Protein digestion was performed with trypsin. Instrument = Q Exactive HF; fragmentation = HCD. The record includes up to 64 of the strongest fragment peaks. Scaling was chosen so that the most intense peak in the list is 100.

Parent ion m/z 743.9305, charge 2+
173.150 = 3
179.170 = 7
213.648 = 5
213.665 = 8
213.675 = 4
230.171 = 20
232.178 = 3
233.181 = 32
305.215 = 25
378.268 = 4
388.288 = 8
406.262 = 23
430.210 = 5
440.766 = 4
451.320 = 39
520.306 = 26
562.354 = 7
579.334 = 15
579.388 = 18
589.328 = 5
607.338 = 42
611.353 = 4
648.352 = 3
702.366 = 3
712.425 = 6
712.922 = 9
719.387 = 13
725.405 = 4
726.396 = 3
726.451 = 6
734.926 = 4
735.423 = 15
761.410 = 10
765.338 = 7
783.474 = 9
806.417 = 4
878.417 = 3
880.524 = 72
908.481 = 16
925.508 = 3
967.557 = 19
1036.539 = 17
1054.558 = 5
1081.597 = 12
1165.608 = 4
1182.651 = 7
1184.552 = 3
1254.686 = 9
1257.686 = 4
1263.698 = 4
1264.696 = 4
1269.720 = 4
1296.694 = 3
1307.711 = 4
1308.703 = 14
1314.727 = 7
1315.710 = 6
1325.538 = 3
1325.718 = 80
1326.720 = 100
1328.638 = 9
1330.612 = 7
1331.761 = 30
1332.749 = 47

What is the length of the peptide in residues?
Residues: 8.

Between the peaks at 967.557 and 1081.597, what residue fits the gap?
Observed difference: 114.040. Matching residue: asparagine (N). Residue mass: 114.043.

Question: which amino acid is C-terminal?
That is lysine (K).

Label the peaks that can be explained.
305.215 [tag ion], 378.268 [a1], 406.262 [b1], 430.210 [PGFQ internal], 440.766 [y5^2+], 451.320 [y1], 520.306 [b2], 562.354 [y2-NH3], 589.328 [b3-H2O], 607.338 [b3], 726.451 [y3], 734.926 [prec-H2O^2+], 735.423 [prec-NH3^2+], 761.410 [b5], 783.474 [y4], 880.524 [y5], 908.481 [b6], 967.557 [y6], 1036.539 [b7], 1081.597 [y7]

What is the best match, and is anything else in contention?
[TMTpro]-TNSPGFQK[TMTpro]
Match probability: 0.99

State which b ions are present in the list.
b1, b2, b3, b5, b6 and b7.